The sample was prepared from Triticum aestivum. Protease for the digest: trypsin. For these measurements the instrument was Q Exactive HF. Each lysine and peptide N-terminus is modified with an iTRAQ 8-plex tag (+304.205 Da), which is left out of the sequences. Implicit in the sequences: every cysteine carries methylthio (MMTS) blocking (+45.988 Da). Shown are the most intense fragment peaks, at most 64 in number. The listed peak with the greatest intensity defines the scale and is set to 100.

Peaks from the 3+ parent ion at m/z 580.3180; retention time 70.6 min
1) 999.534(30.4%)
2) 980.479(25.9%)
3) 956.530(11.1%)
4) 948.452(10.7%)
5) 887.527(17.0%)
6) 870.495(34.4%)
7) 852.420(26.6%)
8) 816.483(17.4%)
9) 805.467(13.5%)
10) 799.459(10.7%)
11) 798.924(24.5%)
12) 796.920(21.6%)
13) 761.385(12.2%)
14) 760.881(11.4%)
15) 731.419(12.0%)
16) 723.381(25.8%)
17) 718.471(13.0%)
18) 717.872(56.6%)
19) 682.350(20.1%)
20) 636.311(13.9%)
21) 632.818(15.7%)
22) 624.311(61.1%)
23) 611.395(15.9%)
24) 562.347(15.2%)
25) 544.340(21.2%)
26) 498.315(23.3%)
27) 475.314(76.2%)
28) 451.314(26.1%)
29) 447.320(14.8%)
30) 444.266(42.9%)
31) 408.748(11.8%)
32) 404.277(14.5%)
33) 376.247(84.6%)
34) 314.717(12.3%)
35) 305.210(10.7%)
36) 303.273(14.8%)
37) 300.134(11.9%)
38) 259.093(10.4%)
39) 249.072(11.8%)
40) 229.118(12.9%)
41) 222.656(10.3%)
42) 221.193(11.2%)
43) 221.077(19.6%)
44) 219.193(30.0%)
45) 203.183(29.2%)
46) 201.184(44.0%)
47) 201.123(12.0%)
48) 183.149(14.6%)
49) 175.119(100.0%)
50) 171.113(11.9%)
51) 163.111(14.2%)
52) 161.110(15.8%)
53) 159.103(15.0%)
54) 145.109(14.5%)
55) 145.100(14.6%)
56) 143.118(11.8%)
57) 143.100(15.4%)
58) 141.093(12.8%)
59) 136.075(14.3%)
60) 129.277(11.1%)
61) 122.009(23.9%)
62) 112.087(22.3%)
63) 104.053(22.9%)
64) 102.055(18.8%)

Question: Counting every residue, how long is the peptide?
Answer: Peptide length = 13 residues.

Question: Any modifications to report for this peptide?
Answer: Nope.

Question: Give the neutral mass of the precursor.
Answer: 1737.932 Da, from (m/z − 1.00728) × 3.

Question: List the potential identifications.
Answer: AVCVEAGMLALRR - firm

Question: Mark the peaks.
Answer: 102.055 (imm. E), 104.053 (imm. M), 112.087 (imm. R-NH3), 175.119 (y1+), 201.123 (internal-VE-CO), 221.077 (internal-VC-CO), 222.656 (y3++), 229.118 (internal-VE), 249.072 (internal-VC), 305.210 (tag ion), 314.717 (y5++), 376.247 (b1+), 408.748 (y7++), 444.266 (y8++), 447.320 (a2+), 475.314 (b2+), 498.315 (y4-NH3+), 611.395 (y5-NH3+), 624.311 (b3+), 632.818 (y11++), 682.350 (y12++), 723.381 (b4+), 799.459 (y7-NH3+), 816.483 (y7+), 852.420 (b5+), 870.495 (y8-NH3+), 887.527 (y8+), 980.479 (b7+), 999.534 (y9-NH3+)